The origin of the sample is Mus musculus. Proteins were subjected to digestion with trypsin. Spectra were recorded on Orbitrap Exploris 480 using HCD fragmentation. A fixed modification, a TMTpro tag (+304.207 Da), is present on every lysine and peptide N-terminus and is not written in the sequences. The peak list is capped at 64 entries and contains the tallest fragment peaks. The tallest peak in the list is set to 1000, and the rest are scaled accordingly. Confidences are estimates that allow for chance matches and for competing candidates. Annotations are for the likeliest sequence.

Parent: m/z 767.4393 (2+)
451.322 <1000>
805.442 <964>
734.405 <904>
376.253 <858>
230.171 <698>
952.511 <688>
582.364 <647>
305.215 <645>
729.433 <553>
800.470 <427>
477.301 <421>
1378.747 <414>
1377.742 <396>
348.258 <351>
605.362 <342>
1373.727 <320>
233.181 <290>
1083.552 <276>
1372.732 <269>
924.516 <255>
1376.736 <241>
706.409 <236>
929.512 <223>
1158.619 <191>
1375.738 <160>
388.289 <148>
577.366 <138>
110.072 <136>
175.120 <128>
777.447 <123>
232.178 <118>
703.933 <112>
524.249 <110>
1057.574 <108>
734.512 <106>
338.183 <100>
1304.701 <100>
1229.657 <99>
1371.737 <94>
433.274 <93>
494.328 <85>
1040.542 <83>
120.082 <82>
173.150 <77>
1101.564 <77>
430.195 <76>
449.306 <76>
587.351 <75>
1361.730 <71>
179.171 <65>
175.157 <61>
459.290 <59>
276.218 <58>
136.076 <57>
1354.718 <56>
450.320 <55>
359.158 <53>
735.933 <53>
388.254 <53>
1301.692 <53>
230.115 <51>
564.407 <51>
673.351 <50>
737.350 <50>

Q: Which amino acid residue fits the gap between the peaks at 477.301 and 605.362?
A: The residue matching the gap of 128.061 is glutamine (Q), residue mass 128.059.

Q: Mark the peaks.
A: {"120.082": "Imm-F", "230.115": "internal TQ", "305.215": "whole tag", "348.258": "a1", "359.158": "internal TQE", "376.253": "b1", "430.195": "internal TQEA", "449.306": "a2", "451.322": "y1", "459.290": "b2-H2O", "477.301": "b2", "577.366": "a3", "582.364": "y2", "587.351": "b3-H2O", "605.362": "b3", "706.409": "a4", "729.433": "y3", "734.405": "b4", "777.447": "a5", "800.470": "y4", "805.442": "b5", "924.516": "a6", "929.512": "y5", "952.511": "b6", "1040.542": "y6-NH3", "1057.574": "y6", "1083.552": "b7", "1158.619": "y7"}

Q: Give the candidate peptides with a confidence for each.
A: ATQEAFMK, very high, 99%

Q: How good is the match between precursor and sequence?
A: The theoretical value, m/z 767.4332, yields a relative error of +8.0 ppm.

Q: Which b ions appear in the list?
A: b1, b2, b3, b4, b5, b6 and b7.